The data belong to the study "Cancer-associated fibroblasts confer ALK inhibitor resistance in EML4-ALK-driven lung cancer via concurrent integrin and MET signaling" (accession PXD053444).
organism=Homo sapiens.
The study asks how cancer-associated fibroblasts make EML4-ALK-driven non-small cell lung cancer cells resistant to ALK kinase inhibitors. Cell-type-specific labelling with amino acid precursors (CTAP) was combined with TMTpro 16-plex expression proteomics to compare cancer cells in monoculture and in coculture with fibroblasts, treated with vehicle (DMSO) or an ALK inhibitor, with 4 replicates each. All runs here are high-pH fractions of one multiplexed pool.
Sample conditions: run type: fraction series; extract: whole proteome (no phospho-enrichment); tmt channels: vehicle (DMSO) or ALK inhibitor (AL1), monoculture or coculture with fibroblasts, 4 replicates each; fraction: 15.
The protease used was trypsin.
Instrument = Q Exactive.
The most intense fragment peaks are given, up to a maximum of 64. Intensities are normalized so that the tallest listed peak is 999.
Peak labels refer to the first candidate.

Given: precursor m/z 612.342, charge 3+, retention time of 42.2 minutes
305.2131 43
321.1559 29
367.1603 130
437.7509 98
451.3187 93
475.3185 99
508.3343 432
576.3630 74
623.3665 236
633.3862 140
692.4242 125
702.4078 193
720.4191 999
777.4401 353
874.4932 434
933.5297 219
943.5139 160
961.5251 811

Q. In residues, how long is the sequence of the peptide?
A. 14 amino acid residues.

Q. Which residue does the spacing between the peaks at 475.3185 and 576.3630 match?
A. The distance between the peaks is 101.0445, which fits the residue mass of threonine (T), 101.0477.

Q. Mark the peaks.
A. 451.3187: y1 +K(tmtpro), 508.3343: y2 +G, 623.3665: y3 +D, 777.4401: y5 +GP, 437.7509: y6++ +P, 475.3185: b2 +(tmtpro)-GL, 576.3630: b3 +T, 633.3862: b4 +G, 720.4191: b5 +S, 874.4932: b7 +PG, 961.5251: b8 +S, 702.4078: b5-H2O, 943.5139: b8-H2O, 692.4242: a5, 933.5297: a8, 367.1603: int PGPD, 305.2131: cleaved tag

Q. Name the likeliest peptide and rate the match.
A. (tmtpro)-GLTGSPGSPGPDGK(tmtpro)
Certainty: secure, 98%

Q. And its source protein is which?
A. Collagen alpha-1(I) chain (COL1A1, P02452), residues 539 to 552.

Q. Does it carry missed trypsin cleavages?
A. Zero.